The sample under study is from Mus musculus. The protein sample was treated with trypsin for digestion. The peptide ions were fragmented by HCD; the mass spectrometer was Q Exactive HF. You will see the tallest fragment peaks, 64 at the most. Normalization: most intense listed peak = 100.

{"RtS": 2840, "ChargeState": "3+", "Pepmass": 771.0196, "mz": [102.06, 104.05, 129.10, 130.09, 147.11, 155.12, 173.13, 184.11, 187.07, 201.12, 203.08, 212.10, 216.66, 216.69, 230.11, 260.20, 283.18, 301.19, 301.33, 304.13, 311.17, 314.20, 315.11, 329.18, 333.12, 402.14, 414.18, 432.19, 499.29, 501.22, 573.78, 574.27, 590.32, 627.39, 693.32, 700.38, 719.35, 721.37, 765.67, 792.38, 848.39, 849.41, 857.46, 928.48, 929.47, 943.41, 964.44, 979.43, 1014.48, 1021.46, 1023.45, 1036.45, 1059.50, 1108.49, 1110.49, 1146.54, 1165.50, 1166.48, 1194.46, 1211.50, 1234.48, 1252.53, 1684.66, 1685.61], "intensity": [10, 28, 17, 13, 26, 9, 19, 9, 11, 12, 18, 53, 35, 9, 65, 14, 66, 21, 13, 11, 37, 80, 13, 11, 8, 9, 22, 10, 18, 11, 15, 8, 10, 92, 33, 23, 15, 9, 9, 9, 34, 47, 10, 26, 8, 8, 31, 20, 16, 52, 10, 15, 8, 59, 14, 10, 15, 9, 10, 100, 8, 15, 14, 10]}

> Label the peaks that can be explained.
102.06 imm(E); 104.05 imm(M); 129.10 y1-H2O; 130.09 y1-NH3; 147.11 y1; 260.20 y2; 314.20 y5++; 573.78 y10++; 627.39 y5; 719.35 b6; 848.39 b7; 857.46 y7; 928.48 y8; 979.43 b8; 1036.45 b9; 1165.50 b10; 1252.53 b11; 1684.66 b15

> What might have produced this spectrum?
VRGQYDEMGESMADDPRNLK
Confidence in the match: 0.99
Could also be: none close

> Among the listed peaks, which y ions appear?
y1, y2, y5, y7, y8 and y10.

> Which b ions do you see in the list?
b6, b7, b8, b9, b10, b11 and b15.

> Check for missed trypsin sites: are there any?
The missed-cleavage count is 2, with no cut after R2 and R17.

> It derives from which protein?
Protein piccolo (Pclo, Q9QYX7), residues 3348 to 3367.